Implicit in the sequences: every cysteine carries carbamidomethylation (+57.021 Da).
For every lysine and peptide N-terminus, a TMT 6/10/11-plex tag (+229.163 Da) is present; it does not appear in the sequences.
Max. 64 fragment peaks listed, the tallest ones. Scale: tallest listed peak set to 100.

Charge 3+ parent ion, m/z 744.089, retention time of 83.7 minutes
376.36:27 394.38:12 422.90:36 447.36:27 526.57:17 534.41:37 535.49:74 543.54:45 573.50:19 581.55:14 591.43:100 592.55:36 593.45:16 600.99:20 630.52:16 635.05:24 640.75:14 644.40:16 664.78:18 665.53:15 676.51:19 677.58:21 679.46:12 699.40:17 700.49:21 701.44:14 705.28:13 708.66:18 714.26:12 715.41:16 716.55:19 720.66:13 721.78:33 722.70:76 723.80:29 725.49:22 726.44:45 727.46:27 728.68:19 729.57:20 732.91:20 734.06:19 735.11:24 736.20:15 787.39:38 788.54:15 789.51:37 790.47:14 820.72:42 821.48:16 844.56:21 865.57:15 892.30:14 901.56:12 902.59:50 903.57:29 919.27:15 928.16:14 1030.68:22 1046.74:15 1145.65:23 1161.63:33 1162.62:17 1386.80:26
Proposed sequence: VFEALIQDP(+15.99)QGPVGSAK
Chance of being right: 0.70
Measured neutral mass: 2229.245 Da
Assignments: y4 591.43; b11^2+ 722.70; b6 902.59; y9^2+ 543.54; b13^2+ 820.72; y6 787.39; b5 789.51; y3 534.41; y4 13C 592.55; y7^2+ 422.90; y12^2+ 721.78; b6 13C 903.57; y1 376.36; y2 447.36; b10 1386.80; b8 1145.65; b7 1030.68; y7 844.56; y10^2+ 600.99; b8^2+ or y4-H2O 573.50; b4 676.51; y11^2+ 664.78; b16-H2O^2+ 919.27; y6 13C 788.54; b16^2+ 928.16; b5 13C 790.47; y6^2+ 394.38

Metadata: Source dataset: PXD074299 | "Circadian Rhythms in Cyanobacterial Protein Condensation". Species: Synechococcus elongatus PCC 7942 = FACHB-805. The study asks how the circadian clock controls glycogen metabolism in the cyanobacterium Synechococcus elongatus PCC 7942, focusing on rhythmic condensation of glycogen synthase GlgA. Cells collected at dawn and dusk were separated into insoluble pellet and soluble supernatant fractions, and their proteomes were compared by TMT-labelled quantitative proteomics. The proteins were cleaved with trypsin. Which instrument and fragmentation? Orbitrap Fusion Lumos and CID. Fragments were measured at unit resolution, so match them within 0.5 m/z.